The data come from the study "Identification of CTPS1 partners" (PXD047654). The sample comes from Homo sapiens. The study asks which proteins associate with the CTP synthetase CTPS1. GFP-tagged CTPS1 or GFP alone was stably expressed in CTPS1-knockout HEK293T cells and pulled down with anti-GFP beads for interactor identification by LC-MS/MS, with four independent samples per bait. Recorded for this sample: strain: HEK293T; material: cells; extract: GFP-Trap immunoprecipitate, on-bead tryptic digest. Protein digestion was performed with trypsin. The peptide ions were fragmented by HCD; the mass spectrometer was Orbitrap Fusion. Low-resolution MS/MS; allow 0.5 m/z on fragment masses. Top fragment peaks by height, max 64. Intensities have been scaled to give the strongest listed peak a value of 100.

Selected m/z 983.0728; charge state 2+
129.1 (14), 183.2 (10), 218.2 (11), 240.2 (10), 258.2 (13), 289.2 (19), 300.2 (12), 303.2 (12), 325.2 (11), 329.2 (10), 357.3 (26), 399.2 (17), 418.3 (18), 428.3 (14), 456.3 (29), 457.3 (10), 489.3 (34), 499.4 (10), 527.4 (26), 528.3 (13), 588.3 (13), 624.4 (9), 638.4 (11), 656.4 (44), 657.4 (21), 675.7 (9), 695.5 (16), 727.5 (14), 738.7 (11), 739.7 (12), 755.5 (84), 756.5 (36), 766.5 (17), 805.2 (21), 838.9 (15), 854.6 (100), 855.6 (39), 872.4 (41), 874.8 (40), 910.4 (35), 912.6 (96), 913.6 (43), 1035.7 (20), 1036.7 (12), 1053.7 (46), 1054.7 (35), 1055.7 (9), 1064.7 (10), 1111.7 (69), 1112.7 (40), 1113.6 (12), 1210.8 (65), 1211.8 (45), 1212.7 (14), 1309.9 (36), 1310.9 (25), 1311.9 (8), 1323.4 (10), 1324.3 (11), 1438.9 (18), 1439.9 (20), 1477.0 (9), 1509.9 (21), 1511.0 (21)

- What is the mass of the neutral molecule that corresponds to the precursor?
  M = (m/z − 1.00728) × 2 = 1964.131 Da.

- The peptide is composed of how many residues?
  Residue count: 19.

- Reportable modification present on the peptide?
  No.

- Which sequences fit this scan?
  {"KEVVAEVVKAPQVVAEAAK": "99%"}

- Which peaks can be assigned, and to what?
  y1-H2O (129.1), y2 (218.2), b2-H2O (240.2), b2 (258.2), y3 (289.2), a3 (329.2), b3 (357.3), y4 (418.3), a4 (428.3), b4 (456.3), b4 13C (457.3), y5 (489.3), a5 (499.4), b5 (527.4), y6 (588.3), b6-H2O (638.4), b6 (656.4), b6 13C (657.4), a7 (727.5), b7 (755.5), b7 13C (756.5), y16 2+ (805.2), b8 or y17 2+ (854.6), b17 2+ (874.8), y9 (912.6), y9 13C (913.6), b10-H2O (1035.7), b10 (1053.7), b10 13C (1054.7), y11 (1111.7), y11 13C (1112.7), y12 (1210.8), y12 13C (1211.8), y13 (1309.9), y13 13C (1310.9), y14 (1438.9), b14 (1477.0), y15 (1509.9), y15 13C (1511.0)

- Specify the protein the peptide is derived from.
  H/ACA ribonucleoprotein complex subunit DKC1 (DKC1, O60832), residues 425 to 443.

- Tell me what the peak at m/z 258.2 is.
  m/z 258.2 is assigned as b2, that is, the first 2 residues (KE), charge 1+.

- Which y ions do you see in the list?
  y2, y3, y4, y5, y6, y9, y11, y12, y13, y14, y15 and y16.